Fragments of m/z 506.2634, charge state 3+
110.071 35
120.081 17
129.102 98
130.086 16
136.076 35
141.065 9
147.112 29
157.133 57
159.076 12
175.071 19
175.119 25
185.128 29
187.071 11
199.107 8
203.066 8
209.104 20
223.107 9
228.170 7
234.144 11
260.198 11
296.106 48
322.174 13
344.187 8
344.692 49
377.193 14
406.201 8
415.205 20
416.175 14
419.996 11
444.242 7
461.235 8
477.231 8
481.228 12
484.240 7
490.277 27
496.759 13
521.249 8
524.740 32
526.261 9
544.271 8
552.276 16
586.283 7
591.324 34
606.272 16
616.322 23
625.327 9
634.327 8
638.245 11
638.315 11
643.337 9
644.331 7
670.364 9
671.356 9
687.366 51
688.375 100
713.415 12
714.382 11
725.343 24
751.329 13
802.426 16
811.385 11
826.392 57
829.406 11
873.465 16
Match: ADVKGDKDPTLW[Oxidation]R
Confidence: 0.90
Modifications: oxidation on W12 | Molecular formula: C66H105N19O22 | Cleavages seen: 10 of 12 | Order not fixed by the main ion series: A1-D2, G5-D6
Assigned peaks:
| m/z | ion |
|---|---|
| 159.076 | a2 |
| 175.119 | y1 |
| 187.071 | b2 |
| 199.107 | b4-NH3++ |
| 344.692 | y5++ |
| 377.193 | y2 |
| 406.201 | b8-H2O++ |
| 415.205 | b8++ |
| 416.175 | int(GDKD) |
| 444.242 | y11+++ |
| 490.277 | y3 |
| 552.276 | y9++ |
| 586.283 | b6 |
| 591.324 | y4 |
| 616.322 | y10++ |
| 670.364 | y5-H2O |
| 671.356 | y5-NH3 |
| 688.375 | y5 |
| 714.382 | b7 |
| 811.385 | b8-H2O |
| 829.406 | b8 |

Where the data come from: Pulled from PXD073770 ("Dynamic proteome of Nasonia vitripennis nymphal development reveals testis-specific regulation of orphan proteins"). The sample under study is from Nasonia vitripennis. The protein sample was treated with trypsin for digestion. Acquisition was done on Q Exactive HF.